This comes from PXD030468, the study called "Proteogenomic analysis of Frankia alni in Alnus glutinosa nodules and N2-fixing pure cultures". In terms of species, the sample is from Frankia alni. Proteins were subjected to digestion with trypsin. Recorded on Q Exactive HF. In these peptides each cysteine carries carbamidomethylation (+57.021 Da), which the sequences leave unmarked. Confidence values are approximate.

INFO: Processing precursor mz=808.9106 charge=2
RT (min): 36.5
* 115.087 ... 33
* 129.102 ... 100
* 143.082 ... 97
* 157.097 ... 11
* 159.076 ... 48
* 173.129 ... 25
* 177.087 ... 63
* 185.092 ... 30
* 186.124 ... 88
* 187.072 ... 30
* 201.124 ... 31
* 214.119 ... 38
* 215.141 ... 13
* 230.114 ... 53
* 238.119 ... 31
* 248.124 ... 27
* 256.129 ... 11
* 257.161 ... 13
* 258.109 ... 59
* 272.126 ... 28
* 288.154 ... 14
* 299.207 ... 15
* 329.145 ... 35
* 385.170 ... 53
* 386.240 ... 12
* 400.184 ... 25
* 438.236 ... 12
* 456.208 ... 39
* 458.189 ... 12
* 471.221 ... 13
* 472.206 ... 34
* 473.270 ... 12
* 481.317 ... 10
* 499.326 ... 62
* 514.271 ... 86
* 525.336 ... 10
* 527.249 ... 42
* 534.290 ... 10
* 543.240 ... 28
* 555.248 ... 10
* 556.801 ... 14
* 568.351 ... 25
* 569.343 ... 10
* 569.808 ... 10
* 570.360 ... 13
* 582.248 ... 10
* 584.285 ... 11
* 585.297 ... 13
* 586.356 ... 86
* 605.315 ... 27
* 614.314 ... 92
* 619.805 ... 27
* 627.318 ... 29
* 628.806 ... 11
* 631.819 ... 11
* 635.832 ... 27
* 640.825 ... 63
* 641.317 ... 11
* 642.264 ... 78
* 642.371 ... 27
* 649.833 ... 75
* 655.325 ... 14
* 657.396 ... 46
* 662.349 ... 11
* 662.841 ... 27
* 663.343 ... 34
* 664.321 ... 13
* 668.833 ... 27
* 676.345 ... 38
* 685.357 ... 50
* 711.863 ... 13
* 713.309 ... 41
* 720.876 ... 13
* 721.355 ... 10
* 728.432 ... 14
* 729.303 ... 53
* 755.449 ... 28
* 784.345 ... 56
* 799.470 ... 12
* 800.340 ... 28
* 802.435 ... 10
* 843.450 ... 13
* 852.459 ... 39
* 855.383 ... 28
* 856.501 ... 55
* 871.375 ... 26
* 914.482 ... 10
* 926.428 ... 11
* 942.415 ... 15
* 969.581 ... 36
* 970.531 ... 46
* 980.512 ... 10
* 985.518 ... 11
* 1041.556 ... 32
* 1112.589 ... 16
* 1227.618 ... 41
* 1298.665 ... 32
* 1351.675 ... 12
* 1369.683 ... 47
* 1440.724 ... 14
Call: GKISLSPSAEAADAAAAS (confidence 0.99)
Theoretical neutral mass: 1615.8053 Da
Error: +0.8 ppm
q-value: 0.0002
Source protein: Polyribonucleotide nucleotidyltransferase (pnp, Q0RDT1)
Species: Frankia alni
Stretches of unproven order: G1-K2, P7-E10, A17-S18
What each peak is: 614.314 -> b13++, 186.124 -> b2, 586.356 -> b6, 649.833 -> b14++, 640.825 -> b14-H2O++, 177.087 -> y2, 499.326 -> b5, 258.109 -> internal AAD, 385.170 -> internal PSAE, 230.114 -> y3-H2O, 685.357 -> b15++, 159.076 -> y2-H2O, 1369.683 -> b15, 970.531 -> b10, 527.249 -> internal PSAEAA, 1227.618 -> b13, 456.208 -> internal PSAEA, 214.119 -> internal AAA, 676.345 -> b15-H2O++, 329.145 -> internal AADA, 1298.665 -> b14, 1041.556 -> b11, 238.119 -> internal PSA-H2O, 272.126 -> internal SPS, 605.315 -> b13-H2O++, 248.124 -> y3, 568.351 -> b6-H2O, 1112.589 -> b12, 299.207 -> b3, 1440.724 -> b16, 556.801 -> b12++, 288.154 -> internal SLS, 720.876 -> b16++, 711.863 -> b16-H2O++, 1351.675 -> b15-H2O, 386.240 -> b4, 256.129 -> internal PSA, 641.317 -> b14-NH3++, 481.317 -> b5-H2O